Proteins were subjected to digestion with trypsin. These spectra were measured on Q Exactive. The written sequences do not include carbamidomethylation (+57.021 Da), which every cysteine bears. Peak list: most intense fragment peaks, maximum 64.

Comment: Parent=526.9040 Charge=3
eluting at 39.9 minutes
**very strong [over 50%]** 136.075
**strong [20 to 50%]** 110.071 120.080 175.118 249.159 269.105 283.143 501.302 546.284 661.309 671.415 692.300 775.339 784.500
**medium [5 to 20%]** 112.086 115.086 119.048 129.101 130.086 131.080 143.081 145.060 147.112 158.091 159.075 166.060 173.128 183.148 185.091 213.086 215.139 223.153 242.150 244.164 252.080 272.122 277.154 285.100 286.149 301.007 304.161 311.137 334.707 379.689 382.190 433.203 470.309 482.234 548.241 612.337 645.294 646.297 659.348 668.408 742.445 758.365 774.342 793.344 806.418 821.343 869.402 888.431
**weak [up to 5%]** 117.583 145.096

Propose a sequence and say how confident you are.
SGERFDEPDLEER [confident]

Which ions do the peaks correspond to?
175.118 (y1), 120.080 (immonium F), 692.300 (b6), 546.284 (y4), 661.309 (y5), 304.161 (y2), 821.343 (b7), 758.365 (y6), 433.203 (y3), 379.689 (y6++), 793.344 (a7), 112.086 (immonium R-NH3), 145.060 (b2), 548.241 (int. ERFD), 869.402 (y7-H2O), 286.149 (y2-H2O), 158.091 (y1-NH3)

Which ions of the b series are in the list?
b2, b6 and b7.